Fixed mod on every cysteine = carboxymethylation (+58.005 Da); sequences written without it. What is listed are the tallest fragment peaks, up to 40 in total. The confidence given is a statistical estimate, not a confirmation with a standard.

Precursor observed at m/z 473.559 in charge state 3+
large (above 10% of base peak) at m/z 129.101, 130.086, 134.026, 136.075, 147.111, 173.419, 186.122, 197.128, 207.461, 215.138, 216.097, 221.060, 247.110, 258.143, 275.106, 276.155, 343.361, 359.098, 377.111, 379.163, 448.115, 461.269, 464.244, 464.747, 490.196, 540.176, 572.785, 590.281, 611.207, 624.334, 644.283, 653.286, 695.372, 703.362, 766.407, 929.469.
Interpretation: ICSQYAAYGKEK
Confidence in the match: almost certain, 99%
Modifications: only the fixed ones | Chemical formula: C62H95N15O21S | Calculated monoisotopic mass: 1417.6548 Da | Matched intensity: 72% | Cleavages seen: 9 of 11 | Protein: Vitamin D-binding protein (GC, Q3MHN5) | Residues: 219-230 | Measured neutral mass: 1417.655 Da
Peak annotations:
- y1-H2O, 129.101
- y1-NH3, 130.086
- immonium Y, 136.075
- y1, 147.111
- internal GK, 186.122
- internal SQ, 216.097
- a2, 247.110
- y2-H2O, 258.143
- b2, 275.106
- y2, 276.155
- internal CSQ, 377.111
- internal SQY, 379.163
- y4, 461.269
- b4, 490.196
- internal CSQY, 540.176
- y10++, 572.785
- y5, 624.334
- y11-H2O++, 644.283
- y11++, 653.286
- y6, 695.372
- y7, 766.407
- y8, 929.469

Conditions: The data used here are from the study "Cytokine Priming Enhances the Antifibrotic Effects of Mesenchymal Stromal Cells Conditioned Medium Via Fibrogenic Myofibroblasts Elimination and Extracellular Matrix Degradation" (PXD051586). Biological source: Homo sapiens. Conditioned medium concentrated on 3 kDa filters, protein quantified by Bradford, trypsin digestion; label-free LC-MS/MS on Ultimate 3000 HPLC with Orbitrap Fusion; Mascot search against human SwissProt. Conditions of this sample: strain: adipose-derived mesenchymal stromal cells; material: conditioned medium; treatment: none (resting); extract: proteins retained on 3 kDa filter. The protein sample was treated with trypsin for digestion. Note that the instrument was Orbitrap Fusion.